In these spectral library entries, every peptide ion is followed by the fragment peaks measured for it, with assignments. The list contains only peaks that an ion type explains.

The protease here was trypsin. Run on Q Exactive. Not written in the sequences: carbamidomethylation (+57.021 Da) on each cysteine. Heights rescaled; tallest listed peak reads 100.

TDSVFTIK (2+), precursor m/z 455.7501
<pre>
[120.082:69] [imm. F]
[129.103:54] [y1-H2O+]
[130.087:54] [y1-NH3+]
[147.113:100] [y1+]
[159.113:41] [int. SV-CO]
[175.072:6] [int. DS-CO]
[187.108:43] [int. SV]
[187.144:26] [int. TI-CO]
[189.087:91] [a2+]
[197.129:4] [int. TI-H2O]
[199.072:8] [b2-H2O+]
[203.066:4] [int. DS]
[215.140:8] [int. TI]
[217.082:83] [b2+]
[221.129:17] [int. FT-CO]
[231.113:37] [int. FT-H2O]
[242.186:8] [y2-H2O+]
[247.144:11] [int. VF]
[249.124:44] [int. FT]
[260.198:59] [y2+]
[284.125:30] [int. DSV-H2O]
[286.104:30] [b3-H2O+]
[302.135:19] [int. DSV]
[304.114:9] [b3+]
[330.183:8] [int. VFT-H2O]
[334.176:24] [int. SVF]
[348.191:9] [int. VFT]
[361.246:50] [y3+]
[435.225:23] [int. SVFT]
[490.303:14] [y4-H2O+]
[508.314:71] [y4+]
[532.244:10] [b5-H2O+]
[607.383:11] [y5+]
[694.416:52] [y6+]
[791.430:7] [y7-H2O+]
[809.438:24] [y7+]
</pre>
P(correct): 0.99

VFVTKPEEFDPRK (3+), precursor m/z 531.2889
<pre>
[120.081:75] [imm. F]
[129.103:63] [y1-H2O+]
[130.086:2] [y1-NH3+]
[147.113:2] [y1+]
[173.128:3] [int. VT-CO]
[199.108:1] [int. PE-CO]
[201.124:3] [int. VT]
[212.140:5] [int. TK-H2O]
[219.150:41] [a2+]
[227.103:5] [int. PE]
[230.150:15] [int. TK]
[247.144:12] [b2+]
[254.162:7] [int. PR]
[356.146:4] [int. PEE]
[383.239:3] [y3-NH3+]
[400.267:100] [y3+]
[503.216:2] [int. PEEF]
[509.255:2] [y8++]
[618.242:14] [int. PEEFD]
[791.406:2] [y6+]
[920.445:2] [y7+]
[1017.502:23] [y8+]
[1145.603:1] [y9+]
</pre>
P(correct): 0.99